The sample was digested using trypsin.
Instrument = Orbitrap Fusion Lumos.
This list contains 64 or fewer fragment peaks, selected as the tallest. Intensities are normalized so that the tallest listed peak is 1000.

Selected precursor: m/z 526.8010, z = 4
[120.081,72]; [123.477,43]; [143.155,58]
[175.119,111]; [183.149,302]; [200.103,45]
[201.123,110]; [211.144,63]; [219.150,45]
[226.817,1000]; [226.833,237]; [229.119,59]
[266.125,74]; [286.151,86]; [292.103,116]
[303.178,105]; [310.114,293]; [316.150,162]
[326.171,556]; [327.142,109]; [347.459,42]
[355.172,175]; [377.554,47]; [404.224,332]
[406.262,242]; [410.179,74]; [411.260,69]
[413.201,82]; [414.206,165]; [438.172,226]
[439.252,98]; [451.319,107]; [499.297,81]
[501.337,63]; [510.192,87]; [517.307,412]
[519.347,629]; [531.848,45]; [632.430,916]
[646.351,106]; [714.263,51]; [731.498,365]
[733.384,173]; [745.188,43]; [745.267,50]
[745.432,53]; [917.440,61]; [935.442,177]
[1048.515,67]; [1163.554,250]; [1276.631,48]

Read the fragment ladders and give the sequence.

With m/z 526.8010 and charge 4+, the precursor has a neutral mass of 2103.175 Da.

y series from the C-terminal end, starting value H2O + H+ (19.018):
y1 175.119: +156.101 = R
y2 303.178: +128.059 = Q
y3 404.224: +101.046 = T
y4 517.307: +113.083 = L/I
y5 646.351: +129.044 = E
y6 733.384: +87.033 = S
y8 935.442: +202.058 = a mass that would fit A + M, or C + V, or D + S
y10 1163.554: +228.112 = a mass that would fit D + L/I, or E + V, or M + P
y11 1276.631: +113.077 = L/I
From: last y ion; to: whole peptide (MH+); difference: 827.55 = a gap, not read here

The b series is read from the N-terminus and starts from a proton (1.007):
b1 406.262: +405.255 = T with the terminal +304.21
b2 519.347: +113.085 = L/I
b3 632.430: +113.083 = L/I
b4 731.498: +99.068 = V

Given the precursor mass, the b ion at 731.498 and the y ion at 1276.631 break bonds that are 97.06 apart: P

Result: [+304.2071]-TLLVPL<228.112><202.058>SELTQR, incomplete where a mass is shown. Leu and Ile weigh the same, so both are written L.

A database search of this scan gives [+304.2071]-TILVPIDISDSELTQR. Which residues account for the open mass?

228.112: DI, 228.111 by calculation
202.058: SD, 202.059 by calculation
Peptide mass: 2103.175 Da (calculated).

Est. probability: 99%
Fragment assignments:
632.430,b3
519.347,b2
326.171,internal PID
517.307,y4
731.498,b4
404.224,y3
183.149,internal PI-CO
1163.554,y10
406.262,b1
935.442,y8
733.384,y6
316.150,internal DIS
175.119,y1
201.123,internal IS
646.351,y5
303.178,y2
439.252,internal PIDI
286.151,y2-NH3
499.297,y4-H2O
501.337,b2-H2O
211.144,internal PI
229.119,internal ID
1276.631,y11